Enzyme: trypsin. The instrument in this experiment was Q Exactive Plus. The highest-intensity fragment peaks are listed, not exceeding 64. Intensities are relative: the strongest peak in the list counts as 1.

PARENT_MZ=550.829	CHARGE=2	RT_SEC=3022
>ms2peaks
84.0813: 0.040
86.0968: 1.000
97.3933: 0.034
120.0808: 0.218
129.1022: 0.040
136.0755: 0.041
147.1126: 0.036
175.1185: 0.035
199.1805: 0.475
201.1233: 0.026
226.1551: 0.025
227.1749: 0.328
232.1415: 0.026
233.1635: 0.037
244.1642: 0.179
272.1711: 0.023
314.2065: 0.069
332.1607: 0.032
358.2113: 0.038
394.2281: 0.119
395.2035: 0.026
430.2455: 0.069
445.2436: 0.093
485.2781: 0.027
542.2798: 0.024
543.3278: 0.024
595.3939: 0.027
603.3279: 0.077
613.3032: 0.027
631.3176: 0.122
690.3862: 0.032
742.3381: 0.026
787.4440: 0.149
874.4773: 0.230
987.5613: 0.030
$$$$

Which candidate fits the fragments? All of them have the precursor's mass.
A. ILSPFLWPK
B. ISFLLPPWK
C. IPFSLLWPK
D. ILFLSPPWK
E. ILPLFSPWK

Answer: A, ILSPFLWPK. b and y ions with a match: 12 for A, 4 for B, 8 for C, 5 for D and 5 for E.

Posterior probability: 99%
Fragment ions: 84.0813 (imm K-NH3), 86.0968 (imm L/I), 120.0808 (imm F), 129.1022 (y1-H2O), 147.1126 (y1), 199.1805 (a2), 201.1233 (internal-LS), 226.1551 (y2-H2O), 227.1749 (b2), 244.1642 (y2), 272.1711 (y4 2+), 314.2065 (b3), 332.1607 (internal-SPF), 358.2113 (internal-PFL), 394.2281 (y6 2+), 430.2455 (y3), 445.2436 (internal-LSPF), 485.2781 (y8-H2O 2+), 543.3278 (y4), 690.3862 (y5), 787.4440 (y6), 874.4773 (y7), 987.5613 (y8)